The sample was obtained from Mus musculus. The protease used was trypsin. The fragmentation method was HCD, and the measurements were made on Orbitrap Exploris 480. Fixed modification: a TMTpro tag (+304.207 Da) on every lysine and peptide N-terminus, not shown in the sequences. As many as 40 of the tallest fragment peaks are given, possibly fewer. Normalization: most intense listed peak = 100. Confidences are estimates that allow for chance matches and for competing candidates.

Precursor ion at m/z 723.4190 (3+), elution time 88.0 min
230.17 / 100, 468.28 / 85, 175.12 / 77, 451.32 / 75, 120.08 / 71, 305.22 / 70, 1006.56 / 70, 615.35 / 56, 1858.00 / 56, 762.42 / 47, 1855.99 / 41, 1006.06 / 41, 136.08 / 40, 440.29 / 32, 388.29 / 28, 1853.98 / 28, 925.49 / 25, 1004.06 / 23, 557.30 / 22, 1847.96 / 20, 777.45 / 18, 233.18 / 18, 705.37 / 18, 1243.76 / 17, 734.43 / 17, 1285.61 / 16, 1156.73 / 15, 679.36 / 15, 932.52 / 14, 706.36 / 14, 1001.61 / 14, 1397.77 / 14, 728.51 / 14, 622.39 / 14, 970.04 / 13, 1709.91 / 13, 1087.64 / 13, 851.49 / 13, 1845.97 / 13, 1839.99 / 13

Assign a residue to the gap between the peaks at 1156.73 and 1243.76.
The gap equals 87.03 and corresponds to serine (S), which has a residue mass of 87.03.

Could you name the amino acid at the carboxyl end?
Residue: lysine (K).

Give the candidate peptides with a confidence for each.
YFFYSSGEKK - 99%

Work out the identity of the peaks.
468.28,b1
451.32,y1
120.08,imm(F)
305.22,intact tag
615.35,b2
762.42,b3
136.08,imm(Y)
440.29,a1
925.49,b4
777.45,y8 2+
1243.76,y6
734.43,a3
1285.61,b8
1156.73,y5
622.39,y6 2+